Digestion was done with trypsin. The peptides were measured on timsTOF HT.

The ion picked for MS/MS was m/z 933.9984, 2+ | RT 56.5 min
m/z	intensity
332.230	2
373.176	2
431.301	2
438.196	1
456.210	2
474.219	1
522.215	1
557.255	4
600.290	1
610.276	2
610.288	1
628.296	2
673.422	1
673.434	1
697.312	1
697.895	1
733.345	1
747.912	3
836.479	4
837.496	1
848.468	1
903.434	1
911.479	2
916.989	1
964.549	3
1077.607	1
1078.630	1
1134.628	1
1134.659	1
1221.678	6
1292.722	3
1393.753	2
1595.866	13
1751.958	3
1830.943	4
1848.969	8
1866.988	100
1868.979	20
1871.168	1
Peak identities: y2 +K(cam)K = 332.23; y3 +V = 431.30; y5 +EI = 673.42; y6 +Y = 836.48; y7 +Q = 964.55; y9 +GL = 1134.66; y10 +S = 1221.68; y11 +A = 1292.72; y12 +T = 1393.75; y13²⁺ +T = 747.91; y14 +T = 1595.87; y16 +GV = 1751.96; b4 = 373.18; b5 +T = 474.22; b8 +TAS = 733.35; b10 +GL = 903.43; b5-H2O = 456.21; b6-H2O = 557.26; b7-H2O = 628.30; precursor = 1866.99
Interpretation: DGVTTTASGLQYEIVK(cam)K (0.70); DGVTTTASGLQYEIVKK(cam) (0.05); other (0.25)
Same sequence; the site is what is uncertain.
Measured neutral mass: 1865.982 Da